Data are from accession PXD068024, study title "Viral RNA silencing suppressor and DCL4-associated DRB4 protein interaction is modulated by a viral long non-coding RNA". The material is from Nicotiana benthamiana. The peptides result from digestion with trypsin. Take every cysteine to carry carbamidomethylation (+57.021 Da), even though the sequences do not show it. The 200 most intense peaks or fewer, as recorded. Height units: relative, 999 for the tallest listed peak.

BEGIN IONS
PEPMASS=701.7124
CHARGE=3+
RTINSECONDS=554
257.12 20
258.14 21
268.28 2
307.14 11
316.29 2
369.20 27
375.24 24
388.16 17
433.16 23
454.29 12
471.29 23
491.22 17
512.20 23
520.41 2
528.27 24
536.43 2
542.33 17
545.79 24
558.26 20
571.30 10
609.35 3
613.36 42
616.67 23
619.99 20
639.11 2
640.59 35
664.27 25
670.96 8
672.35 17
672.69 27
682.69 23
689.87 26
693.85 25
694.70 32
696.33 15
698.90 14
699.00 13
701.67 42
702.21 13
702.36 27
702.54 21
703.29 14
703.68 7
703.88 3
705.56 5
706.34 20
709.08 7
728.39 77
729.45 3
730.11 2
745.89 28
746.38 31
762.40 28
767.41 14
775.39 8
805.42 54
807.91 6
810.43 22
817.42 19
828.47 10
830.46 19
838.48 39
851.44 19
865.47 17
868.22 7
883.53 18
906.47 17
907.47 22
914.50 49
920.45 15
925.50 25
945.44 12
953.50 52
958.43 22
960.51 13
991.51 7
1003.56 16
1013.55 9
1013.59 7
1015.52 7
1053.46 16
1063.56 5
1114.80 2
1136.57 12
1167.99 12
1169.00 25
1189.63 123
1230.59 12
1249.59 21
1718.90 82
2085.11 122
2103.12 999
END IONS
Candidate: ANAKPVKEDHVSVDAAPVQK
How sure: 99%
Modifications: none; Molecular formula: C91H151N27O30; Calculated monoisotopic mass: 2102.1120 Da; Precursor mass error: +1.6 ppm; Intensity explained: 57%; Bond coverage: 10 of 19; Neutral mass: 2102.115 Da
Fragment ions: y4 (471.29); y5 +A (542.33); y6 +A (613.36); y7 +D (728.39); y9 +SV (914.50); y10 +V (1013.55); y16 (1718.90); b3 +ANA (257.12); b8 (838.48); b9 +D (953.50); b10++ +H (545.79); b11 +V (1189.63); b14++ +SVD (745.89); y2-NH3 (258.14); y8-NH3 (810.43); y16-NH3++ (851.44); b16-H2O++ (807.91); b18-NH3++ (906.47); a9 (925.50); prec (2103.12)